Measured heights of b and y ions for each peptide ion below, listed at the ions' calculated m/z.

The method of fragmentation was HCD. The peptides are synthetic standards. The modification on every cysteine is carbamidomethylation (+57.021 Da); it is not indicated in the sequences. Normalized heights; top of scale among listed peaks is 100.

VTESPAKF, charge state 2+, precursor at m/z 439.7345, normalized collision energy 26
166.086 11 y1
201.123 63 b2
231.639 4 y4^2+
294.181 11 y2
330.166 3 b3
357.195 2 b7^2+
365.218 2 y3
390.200 14 y7^2+
417.198 5 b4
462.271 38 y4
549.303 47 y5
585.288 3 b6
678.346 100 y6
713.383 4 b7
779.393 76 y7

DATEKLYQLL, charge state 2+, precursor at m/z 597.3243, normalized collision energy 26
132.102 22 y1
187.071 18 b2
245.186 50 y2
288.119 9 b3
373.245 5 y3
411.206 3 b7^2+
417.162 4 b4
475.235 26 b8^2+
504.292 6 y8^2+
531.777 8 b9^2+
536.308 2 y4
545.257 4 b5
658.341 16 b6
777.487 9 y6
821.404 26 b7
906.529 9 y7
949.463 100 b8
1007.577 14 y8
1062.547 25 b9

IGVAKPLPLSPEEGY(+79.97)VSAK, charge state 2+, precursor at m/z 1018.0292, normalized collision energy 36
147.113 23 y1
171.113 29 b2
218.150 5 y2
270.181 100 b3
305.182 31 y3
341.218 34 b4
404.250 15 y4
469.313 11 b5
530.223 4 y9^2+
566.366 19 b6
647.280 12 y5
679.450 27 b7
704.302 30 y6
833.344 14 y7
847.924 9 y15^2+
976.619 10 b10
1059.439 88 y9
1146.471 41 y10
1259.556 9 y11
1356.608 69 y12
1469.692 5 y13
1566.745 36 y14

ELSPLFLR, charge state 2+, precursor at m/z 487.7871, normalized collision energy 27
175.119 9 y1
243.134 18 b2
274.681 2 y4^2+
288.203 22 y2
323.208 100 y5^2+
330.166 4 b3
366.724 28 y6^2+
435.271 42 y3
548.355 23 y4
645.408 83 y5
732.440 70 y6
845.524 2 y7

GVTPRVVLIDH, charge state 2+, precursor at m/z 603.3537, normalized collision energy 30
156.077 95 y1
157.097 7 b2
258.145 4 b3
271.104 77 y2
384.188 11 y3
474.785 11 y8^2+
497.272 5 y4
525.309 10 y9^2+
525.819 3 b10^2+
709.436 9 b7
822.520 23 b8
935.604 44 b9
948.562 6 y8
1049.610 5 y9
1050.631 100 b10

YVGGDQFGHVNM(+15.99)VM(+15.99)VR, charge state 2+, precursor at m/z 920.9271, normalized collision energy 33
175.119 56 y1
263.139 47 b2
274.187 18 y2
320.160 11 b3
421.223 24 y3
492.209 22 b5
520.291 14 y4
537.763 8 y9^2+
611.297 10 y10^2+
620.267 17 b6
667.327 28 y5
675.326 18 y11^2+
732.840 8 y12^2+
761.350 11 y13^2+
767.336 12 b7
781.370 65 y6
789.861 64 y14^2+
824.357 10 b8
839.395 22 y15^2+
880.438 100 y7
961.416 58 b9
1017.497 21 y8
1060.485 39 b10
1074.518 46 y9
1174.528 14 b11
1221.587 29 y10
1321.563 4 b12
1420.631 4 b13
1578.715 7 y14

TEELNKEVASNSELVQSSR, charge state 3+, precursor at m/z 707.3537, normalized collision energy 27
175.119 5 y1
231.098 53 b2
239.124 2 y4^2+
262.151 11 y2
288.659 7 y5^2+
345.201 5 y6^2+
349.183 38 y3
360.140 24 b3
422.706 7 b7^2+
453.238 3 y8^2+
472.240 4 b8^2+
473.224 7 b4
477.242 87 y4
507.759 5 b9^2+
551.275 7 b10^2+
553.775 2 y10^2+
576.310 100 y5
587.267 7 b5
589.294 2 y11^2+
608.296 4 b11^2+
651.812 21 b12^2+
689.394 87 y6
703.350 2 y13^2+
715.362 4 b6
716.334 18 b13^2+
767.397 4 y14^2+
772.876 8 b14^2+
818.437 44 y7
824.418 13 y15^2+
844.405 19 b7
880.961 12 y16^2+
905.469 42 y8
943.473 31 b8
945.482 40 y17^2+
1010.003 2 y18^2+
1014.510 30 b9
1019.512 16 y9
1101.542 12 b10
1106.544 20 y10
1177.581 10 y11
1215.585 6 b11
1276.649 2 y12
1405.692 3 y13
1431.660 5 b13
1544.744 3 b14

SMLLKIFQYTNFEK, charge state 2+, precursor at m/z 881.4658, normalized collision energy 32
147.113 12 y1
219.080 58 b2
276.155 9 y2
332.164 100 b3
417.251 6 b7^2+
423.224 12 y3
445.248 24 b4
537.267 13 y4
573.343 6 b5
638.314 15 y5
659.346 18 y10^2+
686.427 32 b6
715.888 11 y11^2+
772.430 9 y12^2+
801.378 26 y6
833.495 9 b7
929.436 16 y7
961.554 6 b8
1076.505 66 y8
1124.617 4 b9
1189.589 58 y9
1225.665 1 b10
1317.684 33 y10
1339.708 3 b11
1430.768 9 y11
1543.852 2 y12
1615.819 1 b13

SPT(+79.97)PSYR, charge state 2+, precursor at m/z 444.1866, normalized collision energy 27
175.119 7 y1
185.092 35 b2
261.637 12 y4^2+
338.182 3 y2
366.106 20 b3
400.671 65 y6^2+
425.214 9 y3
522.267 100 y4
703.281 4 y5
713.254 1 b6
800.334 2 y6

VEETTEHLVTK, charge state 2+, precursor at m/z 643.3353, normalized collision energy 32
147.113 21 y1
229.118 100 b2
248.160 41 y2
347.229 16 y3
358.161 15 b3
413.682 1 b7^2+
414.235 3 y7^2+
459.209 2 b4
460.313 12 y4
464.759 11 y8^2+
470.225 1 b8^2+
529.280 23 y9^2+
593.801 32 y10^2+
597.372 24 y5
726.414 17 y6
826.358 10 b7
827.462 34 y7
928.510 46 y8
939.442 18 b8
1038.510 12 b9
1057.552 63 y9
1139.558 2 b10
1186.595 17 y10

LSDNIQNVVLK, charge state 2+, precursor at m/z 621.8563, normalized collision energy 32
147.113 37 y1
201.123 35 b2
260.197 40 y2
316.150 11 b3
359.265 31 y3
407.263 3 y7^2+
430.193 31 b4
458.334 13 y4
543.277 13 b5
572.377 38 y5
700.435 100 y6
785.379 4 b7
813.519 32 y7
884.447 3 b8
927.562 28 y8
1042.589 55 y9
1129.621 51 y10

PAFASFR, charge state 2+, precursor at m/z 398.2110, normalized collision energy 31
169.097 48 b2
175.119 23 y1
316.166 4 b3
322.187 2 y2
409.219 13 y3
480.257 33 y4
627.325 100 y5
698.362 96 y6

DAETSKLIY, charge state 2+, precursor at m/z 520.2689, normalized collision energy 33
182.081 100 y1
187.071 57 b2
295.165 10 y2
316.114 15 b3
316.648 1 b6^2+
417.162 10 b4
504.194 6 b5
536.344 5 y4
623.376 9 y5
632.289 12 b6
724.424 14 y6
745.373 44 b7
853.467 7 y7
858.457 12 b8